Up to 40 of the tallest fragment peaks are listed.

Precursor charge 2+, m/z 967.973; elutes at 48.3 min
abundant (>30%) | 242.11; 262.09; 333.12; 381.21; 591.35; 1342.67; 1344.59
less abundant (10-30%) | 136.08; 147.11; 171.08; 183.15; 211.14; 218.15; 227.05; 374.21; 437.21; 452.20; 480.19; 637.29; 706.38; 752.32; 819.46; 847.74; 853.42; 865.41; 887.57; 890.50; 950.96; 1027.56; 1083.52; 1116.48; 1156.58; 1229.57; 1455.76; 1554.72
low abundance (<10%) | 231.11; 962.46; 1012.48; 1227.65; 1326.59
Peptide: TC[+57.0215]AFIDAEHALDPIYAK
Match confidence: 0.99
Runners-up: -
Theoretical neutral mass: 1933.9244 Da; Share of listed intensity explained: 72%; Cleavages seen: 12 of 16
Matched peaks:
m/z 136.08: Y immonium
m/z 147.11: y(1)
m/z 183.15: int PI-CO
m/z 211.14: int PI
m/z 218.15: y(2)
m/z 262.09: b(2)
m/z 333.12: b(3)
m/z 374.21: int PIY
m/z 381.21: y(3)
m/z 437.21: int HALD
m/z 452.20: a(4)
m/z 480.19: b(4)
m/z 591.35: y(5)
m/z 706.38: y(6)
m/z 819.46: y(7)
m/z 890.50: y(8)
m/z 1027.56: y(9)
m/z 1116.48: b(10)
m/z 1229.57: b(11)
m/z 1326.59: b(12)-H2O
m/z 1342.67: y(12)
m/z 1344.59: b(12)
m/z 1455.76: y(13)
m/z 1554.72: b(14)

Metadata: Proteolytic enzyme: trypsin. MS2 spectra: HCD, acquired on Q Exactive HF.